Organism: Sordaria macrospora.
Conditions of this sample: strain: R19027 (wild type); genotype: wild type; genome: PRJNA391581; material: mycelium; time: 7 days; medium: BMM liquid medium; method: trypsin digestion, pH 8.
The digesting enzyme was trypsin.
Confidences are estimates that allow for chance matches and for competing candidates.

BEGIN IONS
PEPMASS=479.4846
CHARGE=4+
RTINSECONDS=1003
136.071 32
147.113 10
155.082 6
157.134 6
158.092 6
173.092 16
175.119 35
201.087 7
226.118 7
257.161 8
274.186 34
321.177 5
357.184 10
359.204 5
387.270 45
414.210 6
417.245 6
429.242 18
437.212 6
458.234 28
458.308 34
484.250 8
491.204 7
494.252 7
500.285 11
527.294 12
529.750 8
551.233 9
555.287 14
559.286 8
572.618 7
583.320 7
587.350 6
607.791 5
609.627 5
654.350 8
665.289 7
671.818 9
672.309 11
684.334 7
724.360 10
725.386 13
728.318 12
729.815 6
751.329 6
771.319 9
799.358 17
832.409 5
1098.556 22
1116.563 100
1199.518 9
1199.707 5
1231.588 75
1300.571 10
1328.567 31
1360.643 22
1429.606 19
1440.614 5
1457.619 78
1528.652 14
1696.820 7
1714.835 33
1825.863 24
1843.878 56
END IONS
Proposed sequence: AERTPEDERDEEALVR (prob. 99%)
Precursor error: +0.7 ppm | Intensity explained: 74% | From protein: DUF6987 domain-containing protein (SMACR_01815, A0A8S9A5T4) | Protein positions: 794-809 | Taxon: Sordaria macrospora | Precursor neutral mass: 1913.909 Da
Assigned peaks: 158.092: y1-NH3, 173.092: a2, 175.119: y1, 201.087: b2, 257.161: y2-NH3, 274.186: y2, 357.184: b3, 387.270: y3, 458.234: b4, 458.308: y4, 484.250: int ERTP, 527.294: a5, 555.287: b5, 587.350: y5, 607.791: y10-NH3^2+, 671.818: y11-H2O^2+, 672.309: y11-NH3^2+, 684.334: b6, 799.358: b7, 1098.556: y9-H2O, 1116.563: y9, 1199.518: b10, 1231.588: y10, 1300.571: a11, 1328.567: b11, 1360.643: y11, 1457.619: b12, 1528.652: b13, 1696.820: y14-H2O, 1714.835: y14, 1825.863: y15-H2O, 1843.878: y15